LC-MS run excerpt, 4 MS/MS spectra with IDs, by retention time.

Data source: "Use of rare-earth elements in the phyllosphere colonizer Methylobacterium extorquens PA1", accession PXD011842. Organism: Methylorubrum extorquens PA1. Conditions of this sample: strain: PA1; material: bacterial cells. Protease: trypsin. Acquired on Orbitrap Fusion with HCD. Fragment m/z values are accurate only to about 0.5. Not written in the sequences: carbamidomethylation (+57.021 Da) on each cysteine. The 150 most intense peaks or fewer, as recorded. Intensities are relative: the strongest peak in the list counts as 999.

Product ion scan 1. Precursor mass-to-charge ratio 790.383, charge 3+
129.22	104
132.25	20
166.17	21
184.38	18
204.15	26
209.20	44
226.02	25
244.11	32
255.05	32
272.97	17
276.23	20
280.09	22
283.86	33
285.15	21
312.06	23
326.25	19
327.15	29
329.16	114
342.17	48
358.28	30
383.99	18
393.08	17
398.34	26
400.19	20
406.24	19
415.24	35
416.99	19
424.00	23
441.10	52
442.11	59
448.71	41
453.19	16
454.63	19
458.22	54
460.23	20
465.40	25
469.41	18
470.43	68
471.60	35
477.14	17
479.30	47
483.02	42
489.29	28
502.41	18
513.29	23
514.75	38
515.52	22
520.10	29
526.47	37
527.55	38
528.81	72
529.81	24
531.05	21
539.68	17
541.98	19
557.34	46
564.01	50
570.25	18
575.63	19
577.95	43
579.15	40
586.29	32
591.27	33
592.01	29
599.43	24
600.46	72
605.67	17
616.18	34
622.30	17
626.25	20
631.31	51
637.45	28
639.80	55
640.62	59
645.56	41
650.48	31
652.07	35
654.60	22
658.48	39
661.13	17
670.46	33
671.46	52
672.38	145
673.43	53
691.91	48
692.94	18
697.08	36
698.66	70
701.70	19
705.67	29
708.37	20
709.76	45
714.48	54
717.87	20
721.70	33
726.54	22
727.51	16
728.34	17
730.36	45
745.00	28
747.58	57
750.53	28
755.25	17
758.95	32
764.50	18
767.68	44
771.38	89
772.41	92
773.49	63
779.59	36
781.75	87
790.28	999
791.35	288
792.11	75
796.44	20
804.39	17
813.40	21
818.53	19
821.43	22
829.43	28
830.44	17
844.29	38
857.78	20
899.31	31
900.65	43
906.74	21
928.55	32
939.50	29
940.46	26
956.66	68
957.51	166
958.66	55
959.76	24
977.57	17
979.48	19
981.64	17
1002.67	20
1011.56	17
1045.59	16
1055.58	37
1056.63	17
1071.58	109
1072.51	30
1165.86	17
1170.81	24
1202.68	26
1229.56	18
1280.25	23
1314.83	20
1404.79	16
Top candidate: GADPTKTSAQVNQN(+0.98)GQVDVEGPR
Match confidence: 0.95
Annotated peaks:
957.51 → b10
672.38 → y6
329.16 → y3
1071.58 → y10
129.22 → b2
771.38 → y7
528.81 → b11^2+
600.46 → y11^2+
442.11 → b5
958.66 → b10 isotope
458.22 → y4
673.43 → y6 isotope
671.46 → b7
557.34 → y5
900.65 → y17^2+
244.11 → b3
899.31 → y8
1072.51 → y10 isotope
829.43 → b9
570.25 → b6
830.44 → b9 isotope

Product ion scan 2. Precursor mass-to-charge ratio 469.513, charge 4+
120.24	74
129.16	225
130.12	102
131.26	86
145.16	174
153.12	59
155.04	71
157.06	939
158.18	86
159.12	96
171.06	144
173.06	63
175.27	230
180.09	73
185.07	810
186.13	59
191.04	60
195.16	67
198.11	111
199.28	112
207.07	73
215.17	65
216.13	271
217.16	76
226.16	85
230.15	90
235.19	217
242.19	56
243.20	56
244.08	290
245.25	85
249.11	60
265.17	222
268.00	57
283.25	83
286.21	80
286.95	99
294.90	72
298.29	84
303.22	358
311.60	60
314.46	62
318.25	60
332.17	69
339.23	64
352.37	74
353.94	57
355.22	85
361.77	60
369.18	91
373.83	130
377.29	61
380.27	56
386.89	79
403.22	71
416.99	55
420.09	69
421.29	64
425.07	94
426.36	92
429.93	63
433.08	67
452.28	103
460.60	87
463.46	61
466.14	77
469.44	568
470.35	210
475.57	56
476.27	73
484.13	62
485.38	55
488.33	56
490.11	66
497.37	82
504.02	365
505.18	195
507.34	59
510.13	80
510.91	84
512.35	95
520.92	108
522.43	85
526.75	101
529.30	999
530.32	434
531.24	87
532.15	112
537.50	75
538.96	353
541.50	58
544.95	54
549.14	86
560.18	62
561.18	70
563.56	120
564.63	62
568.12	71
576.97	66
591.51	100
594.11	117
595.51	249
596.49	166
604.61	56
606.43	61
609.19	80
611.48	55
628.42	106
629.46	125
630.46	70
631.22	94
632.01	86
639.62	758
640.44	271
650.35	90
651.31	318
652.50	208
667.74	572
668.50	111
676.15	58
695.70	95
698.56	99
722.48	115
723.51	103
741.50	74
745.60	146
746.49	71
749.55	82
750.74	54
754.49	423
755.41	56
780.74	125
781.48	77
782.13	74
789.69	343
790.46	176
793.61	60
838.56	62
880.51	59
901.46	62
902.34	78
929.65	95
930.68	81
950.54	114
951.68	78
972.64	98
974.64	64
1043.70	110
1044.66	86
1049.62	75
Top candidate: IALATQPHAACLVPEKR
Match confidence: 0.99
Annotated peaks:
529.30 → y4
157.06 → a2 or y1-H2O
185.07 → b2
639.62 → y11^2+
530.32 → y4 isotope
303.22 → y2
789.69 → y14^2+
175.27 → y1
722.48 → b14^2+
1043.70 → y9
628.42 → y5
452.28 → b9^2+ or b5-H2O
972.64 → y8
369.18 → b4
1044.66 → y9 isotope
522.43 → y9^2+
298.29 → b3
741.50 → y6
974.64 → b10
901.46 → y7

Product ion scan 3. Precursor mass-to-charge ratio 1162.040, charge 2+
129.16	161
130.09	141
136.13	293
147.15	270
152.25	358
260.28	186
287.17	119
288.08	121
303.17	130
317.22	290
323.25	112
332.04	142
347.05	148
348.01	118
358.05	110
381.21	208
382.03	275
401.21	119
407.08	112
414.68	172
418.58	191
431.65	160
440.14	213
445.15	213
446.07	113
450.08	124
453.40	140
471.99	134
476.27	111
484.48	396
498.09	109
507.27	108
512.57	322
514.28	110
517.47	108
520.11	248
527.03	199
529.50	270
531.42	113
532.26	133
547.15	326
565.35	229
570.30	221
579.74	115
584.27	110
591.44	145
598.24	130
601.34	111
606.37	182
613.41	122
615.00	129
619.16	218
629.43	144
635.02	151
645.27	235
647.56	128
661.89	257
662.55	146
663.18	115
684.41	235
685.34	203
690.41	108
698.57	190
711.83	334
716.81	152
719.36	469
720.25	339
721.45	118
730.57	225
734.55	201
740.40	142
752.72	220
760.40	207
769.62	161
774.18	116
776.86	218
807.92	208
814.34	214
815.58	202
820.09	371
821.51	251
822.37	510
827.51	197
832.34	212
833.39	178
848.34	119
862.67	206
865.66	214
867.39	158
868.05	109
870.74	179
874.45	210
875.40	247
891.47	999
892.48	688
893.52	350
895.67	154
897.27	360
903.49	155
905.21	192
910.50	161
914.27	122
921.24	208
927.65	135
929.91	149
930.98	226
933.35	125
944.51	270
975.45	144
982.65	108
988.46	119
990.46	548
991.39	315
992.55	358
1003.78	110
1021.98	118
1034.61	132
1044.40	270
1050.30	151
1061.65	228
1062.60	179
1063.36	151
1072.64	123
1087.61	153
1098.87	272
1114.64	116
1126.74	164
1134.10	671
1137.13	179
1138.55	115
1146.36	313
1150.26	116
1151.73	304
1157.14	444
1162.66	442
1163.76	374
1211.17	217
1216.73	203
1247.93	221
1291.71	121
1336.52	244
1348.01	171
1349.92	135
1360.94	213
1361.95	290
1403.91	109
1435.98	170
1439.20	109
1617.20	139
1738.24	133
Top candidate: (+43.01)-SGETEDSTIADLAVATNCGQIK
Match confidence: 0.85
Annotated peaks:
891.47 → y8
892.48 → y8 isotope
990.46 → y9
822.37 → a8 or y16-H2O^2+
719.36 → y6
547.15 → b5
991.39 → y9 isotope
317.22 → b3
147.15 → y1
1061.65 → y10
445.15 → y4
832.34 → b8-H2O
260.28 → y2
1062.60 → y10 isotope

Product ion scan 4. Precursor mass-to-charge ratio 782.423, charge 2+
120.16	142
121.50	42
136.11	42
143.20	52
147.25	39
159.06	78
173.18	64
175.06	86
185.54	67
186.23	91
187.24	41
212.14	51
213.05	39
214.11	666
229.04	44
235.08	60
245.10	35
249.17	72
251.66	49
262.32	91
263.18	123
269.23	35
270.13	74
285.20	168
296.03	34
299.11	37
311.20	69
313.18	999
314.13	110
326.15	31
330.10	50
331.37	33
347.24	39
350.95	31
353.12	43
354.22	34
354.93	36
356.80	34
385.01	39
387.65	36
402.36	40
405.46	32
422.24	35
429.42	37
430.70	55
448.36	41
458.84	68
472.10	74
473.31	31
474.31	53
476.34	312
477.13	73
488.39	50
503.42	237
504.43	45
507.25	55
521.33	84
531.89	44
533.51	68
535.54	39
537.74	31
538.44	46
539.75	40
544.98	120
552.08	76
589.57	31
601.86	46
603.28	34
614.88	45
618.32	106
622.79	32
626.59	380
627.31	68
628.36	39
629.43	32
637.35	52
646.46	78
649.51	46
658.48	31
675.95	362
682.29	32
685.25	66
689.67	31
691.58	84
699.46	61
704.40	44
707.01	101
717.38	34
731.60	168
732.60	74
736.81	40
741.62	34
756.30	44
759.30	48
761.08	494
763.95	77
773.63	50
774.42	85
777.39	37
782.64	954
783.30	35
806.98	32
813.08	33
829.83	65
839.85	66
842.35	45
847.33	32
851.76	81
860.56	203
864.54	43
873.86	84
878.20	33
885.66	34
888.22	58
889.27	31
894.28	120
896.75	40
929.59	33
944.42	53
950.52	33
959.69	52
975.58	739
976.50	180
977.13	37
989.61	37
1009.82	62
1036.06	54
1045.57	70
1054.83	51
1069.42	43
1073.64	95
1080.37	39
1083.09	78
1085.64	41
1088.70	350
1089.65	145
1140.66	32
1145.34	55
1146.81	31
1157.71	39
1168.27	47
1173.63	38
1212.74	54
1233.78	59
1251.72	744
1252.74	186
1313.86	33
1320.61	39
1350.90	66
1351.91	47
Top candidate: (+43.01)-GIVYIDEIDKISR
Match confidence: 0.85
Annotated peaks:
313.18 → b3
1251.72 → y10
975.58 → y8
214.11 → b2
626.59 → y10^2+
675.95 → y11^2+
1088.70 → y9
476.34 → b4
503.42 → y4
860.56 → y7
1252.74 → y10 isotope
976.50 → y8 isotope
285.20 → a3
731.60 → y6
1089.65 → y9 isotope
544.98 → y9^2+
618.32 → y5
262.32 → y2
186.23 → a2
175.06 → y1
504.43 → y4 isotope
704.40 → b6
136.11 → imm. Y
448.36 → a4